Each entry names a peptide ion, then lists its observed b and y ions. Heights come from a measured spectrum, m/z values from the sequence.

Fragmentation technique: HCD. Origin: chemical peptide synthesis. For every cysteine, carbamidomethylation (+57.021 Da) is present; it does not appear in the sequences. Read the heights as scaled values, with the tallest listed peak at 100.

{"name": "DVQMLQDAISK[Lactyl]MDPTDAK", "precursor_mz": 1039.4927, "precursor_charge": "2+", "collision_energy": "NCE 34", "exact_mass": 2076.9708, "peak_list": [[147.113, 6, "y1"], [215.103, 25, "b2"], [218.150, 14, "y2"], [333.177, 7, "y3"], [343.161, 94, "b3"], [434.225, 4, "y4"], [474.202, 29, "b4"], [531.277, 100, "y5"], [587.286, 9, "b5"], [646.304, 22, "y6"], [715.344, 2, "b6"], [774.358, 2, "b13 2+"], [777.345, 19, "y7"], [830.371, 2, "b7"], [901.408, 5, "b8"], [977.461, 9, "y8"], [1064.493, 38, "y9"], [1177.577, 14, "y10"], [1248.614, 11, "y11"], [1363.641, 14, "y12"], [1491.700, 9, "y13"], [1604.784, 7, "y14"], [1735.824, 1, "y15"]]}

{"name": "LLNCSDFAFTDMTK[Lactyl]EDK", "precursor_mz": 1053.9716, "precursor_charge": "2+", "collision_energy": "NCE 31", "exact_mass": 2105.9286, "peak_list": [[147.113, 97, "y1"], [227.175, 56, "b2"], [341.218, 44, "b3"], [391.182, 13, "y3"], [692.346, 43, "y5"], [823.387, 24, "y6"], [858.884, 21, "b14 2+"], [938.414, 66, "y7"], [1039.461, 48, "y8"], [1068.482, 5, "b9"], [1186.530, 100, "y9"], [1257.567, 74, "y10"], [1404.635, 30, "y11"], [1519.662, 9, "y12"], [1606.694, 15, "y13"]]}

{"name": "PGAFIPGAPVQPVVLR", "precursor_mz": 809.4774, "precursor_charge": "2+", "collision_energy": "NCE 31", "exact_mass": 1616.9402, "peak_list": [[155.081, 19, "b2"], [175.119, 23, "y1"], [226.119, 36, "b3"], [288.203, 7, "y2"], [373.187, 64, "b4"], [486.271, 21, "b5"], [486.340, 1, "y4"], [489.808, 1, "y9 2+"], [566.846, 4, "y11 2+"], [583.324, 2, "b6"], [583.393, 3, "y5"], [623.388, 1, "y12 2+"], [711.382, 5, "b8"], [711.451, 1, "y6"], [808.435, 9, "b9"], [907.504, 1, "b10"], [907.572, 16, "y8"], [978.609, 2, "y9"], [1035.631, 8, "y10"], [1132.684, 100, "y11"], [1245.768, 4, "y12"], [1392.836, 1, "y13"], [1463.873, 1, "y14"], [1520.895, 1, "y15"]]}

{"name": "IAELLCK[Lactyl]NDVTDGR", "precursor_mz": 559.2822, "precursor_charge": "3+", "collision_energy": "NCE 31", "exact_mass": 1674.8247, "peak_list": [[175.119, 100, "y1"], [185.128, 59, "b2"], [232.140, 51, "y2"], [314.171, 39, "b3"], [347.167, 25, "y3"], [448.215, 64, "y4"], [540.339, 19, "b5"], [547.283, 25, "y5"], [565.282, 4, "b9 2+"], [568.754, 2, "y9 2+"], [614.816, 7, "b10 2+"], [662.310, 41, "y6"], [722.853, 2, "b12 2+"], [776.353, 21, "y7"], [781.878, 3, "y13 2+"]]}

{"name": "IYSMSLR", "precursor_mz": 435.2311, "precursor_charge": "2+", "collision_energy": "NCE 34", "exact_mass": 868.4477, "peak_list": [[175.119, 53, "y1"], [277.155, 13, "b2"], [288.203, 3, "y2"], [297.157, 4, "y5 2+"], [375.235, 3, "y3"], [378.689, 15, "y6 2+"], [593.308, 100, "y5"], [756.371, 50, "y6"]]}

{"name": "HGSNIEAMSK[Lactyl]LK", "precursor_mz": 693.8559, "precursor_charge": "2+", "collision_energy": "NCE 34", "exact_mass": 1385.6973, "peak_list": [[147.113, 45, "y1"], [195.088, 100, "b2"], [260.197, 35, "y2"], [282.120, 15, "b3"], [396.163, 18, "b4"], [460.313, 27, "y3"], [509.247, 23, "b5"], [547.345, 34, "y4"], [638.289, 10, "b6"], [678.385, 17, "y5"], [709.326, 25, "b7"], [749.423, 25, "y6"], [840.367, 30, "b8"], [878.465, 30, "y7"], [927.399, 17, "b9"], [991.549, 10, "y8"], [1105.592, 11, "y9"], [1127.515, 27, "b10"], [1192.624, 49, "y10"], [1240.599, 15, "b11"], [1249.646, 61, "y11"]]}

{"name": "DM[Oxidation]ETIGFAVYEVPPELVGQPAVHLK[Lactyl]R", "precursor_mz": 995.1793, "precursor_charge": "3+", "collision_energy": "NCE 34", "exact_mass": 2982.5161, "peak_list": [[175.119, 47, "y1"], [263.070, 28, "b2"], [375.235, 8, "y2"], [392.112, 10, "b3"], [645.388, 14, "y11 2+"], [806.962, 100, "y14 2+"], [892.536, 41, "y7"], [1077.616, 32, "y9"], [1176.685, 13, "y10"], [1515.864, 22, "y13"], [1612.917, 76, "y14"]]}

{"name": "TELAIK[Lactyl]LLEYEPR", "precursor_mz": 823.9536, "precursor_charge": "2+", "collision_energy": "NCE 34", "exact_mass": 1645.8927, "peak_list": [[175.119, 28, "y1"], [231.098, 67, "b2"], [272.172, 63, "y2"], [344.182, 43, "b3"], [401.214, 11, "y3"], [415.219, 32, "b4"], [528.303, 9, "b5"], [564.278, 36, "y4"], [693.320, 32, "y5"], [806.404, 51, "y6"], [919.488, 96, "y7"], [1119.604, 100, "y8"], [1232.688, 59, "y9"], [1303.726, 40, "y10"], [1416.810, 10, "y11"]]}

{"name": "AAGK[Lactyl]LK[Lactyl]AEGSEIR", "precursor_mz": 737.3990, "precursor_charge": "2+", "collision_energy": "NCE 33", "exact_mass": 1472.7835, "peak_list": [[143.081, 10, "b2"], [175.119, 20, "y1"], [200.103, 3, "b3"], [288.203, 15, "y2"], [400.219, 28, "b4"], [417.246, 4, "y3"], [481.251, 1, "y8 2+"], [504.278, 8, "y4"], [513.303, 10, "b5"], [537.793, 3, "y9 2+"], [561.299, 37, "y5"], [637.851, 2, "y10 2+"], [666.362, 5, "y11 2+"], [690.342, 36, "y6"], [701.880, 1, "y12 2+"], [713.419, 6, "b6"], [761.379, 90, "y7"], [784.456, 1, "b7"], [913.499, 1, "b8"], [961.495, 100, "y8"], [1057.552, 2, "b10"], [1074.579, 88, "y9"], [1274.695, 4, "y10"], [1331.717, 11, "y11"]]}

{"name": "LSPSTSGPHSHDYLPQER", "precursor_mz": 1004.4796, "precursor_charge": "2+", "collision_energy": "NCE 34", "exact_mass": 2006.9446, "peak_list": [[175.119, 34, "y1"], [529.273, 100, "y4"], [642.357, 16, "y5"], [689.829, 15, "y11 2+"], [718.339, 16, "y12 2+"], [805.420, 64, "y6"], [812.379, 26, "y14 2+"], [904.422, 80, "y16 2+"], [920.447, 18, "y7"], [1057.506, 36, "y8"], [1144.538, 43, "y9"], [1203.539, 19, "b12"], [1281.597, 21, "y10"], [1378.650, 20, "y11"], [1435.671, 23, "y12"]]}